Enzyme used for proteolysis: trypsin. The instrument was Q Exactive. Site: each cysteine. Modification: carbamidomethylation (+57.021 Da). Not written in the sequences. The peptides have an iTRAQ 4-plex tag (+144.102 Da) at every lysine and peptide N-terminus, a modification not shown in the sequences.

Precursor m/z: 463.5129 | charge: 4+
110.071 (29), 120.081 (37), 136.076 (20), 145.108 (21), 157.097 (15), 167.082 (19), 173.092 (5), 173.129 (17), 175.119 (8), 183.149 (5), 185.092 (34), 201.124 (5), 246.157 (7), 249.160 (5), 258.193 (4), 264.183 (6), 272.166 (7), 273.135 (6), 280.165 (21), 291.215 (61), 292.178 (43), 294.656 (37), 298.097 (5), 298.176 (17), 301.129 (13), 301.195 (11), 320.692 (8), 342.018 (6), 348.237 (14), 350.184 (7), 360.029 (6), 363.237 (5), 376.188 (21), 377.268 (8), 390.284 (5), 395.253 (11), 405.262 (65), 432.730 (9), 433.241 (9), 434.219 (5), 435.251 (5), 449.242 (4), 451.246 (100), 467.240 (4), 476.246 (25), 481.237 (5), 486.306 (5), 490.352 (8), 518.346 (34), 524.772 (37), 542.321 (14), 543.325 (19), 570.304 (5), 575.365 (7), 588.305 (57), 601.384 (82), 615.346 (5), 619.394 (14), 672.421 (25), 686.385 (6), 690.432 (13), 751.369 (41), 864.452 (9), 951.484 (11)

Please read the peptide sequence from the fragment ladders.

Charge 4+ and m/z 463.5129 put the neutral mass of the precursor at 1850.022 Da.

y ions: C-terminus first, starting mass water plus a proton (19.018):
y1 291.215: +272.197 = K(+144.10)
y2 451.246: +160.031 = C(+57.02)
y3 588.305: +137.059 = H
y4 751.369: +163.064 = Y
y5 864.452: +113.083 = L/I
y6 951.484: +87.032 = S
The last y ion falls 899.55 short of MH+, which corresponds to an open gap

b series from the N-terminal end, starting value H+ (1.007):
b1 292.178: +291.171 = F with the terminal +144.10
b2 405.262: +113.084 = L/I
b3 518.346: +113.084 = L/I
b4 619.394: +101.048 = T
b5 690.432: +71.038 = A

b 690.432 plus y 951.484 differs from the neutral mass plus two protons by 210.12 = a gap that could be L/I + P

These steps get as far as FLLTA{210.12}SLYHCK, leaving the gaps open. L is written for L/I.

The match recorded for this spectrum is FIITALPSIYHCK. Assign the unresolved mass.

LP accounts for the 210.12 gap (calc. 210.137).
Its calculated mass is 1850.037 Da, and the precursor gives 1850.022.

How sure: 90%
Fragment assignments: 110.071 [imm H] | 120.081 [imm F] | 136.076 [imm Y] | 145.108 [whole tag] | 157.097 [int(PS-CO)] | 167.082 [int(PS-H2O)] | 173.092 [int(TA)] | 173.129 [int(SI-CO)] | 185.092 [int(PS)] | 201.124 [int(SI)] | 264.183 [a1+] | 273.135 [int(YH-CO)] | 280.165 [int(LPS-H2O)] | 291.215 [y1+] | 292.178 [b1+] | 294.656 [y3++] | 298.097 [int(HC)] | 298.176 [int(LPS)] | 301.129 [int(YH)] | 350.184 [y7+++] | 376.188 [y4++] | 377.268 [a2+] | 405.262 [b2+] | 432.730 [y5++] | 434.219 [y2-NH3+] | 451.246 [y2+] | 467.240 [y6-H2O++] | 476.246 [y6++] | 490.352 [a3+] | 518.346 [b3+] | 524.772 [y7++] | 588.305 [y3+] | 601.384 [b4-H2O+] | 619.394 [b4+] | 672.421 [b5-H2O+] | 690.432 [b5+] | 751.369 [y4+] | 864.452 [y5+] | 951.484 [y6+]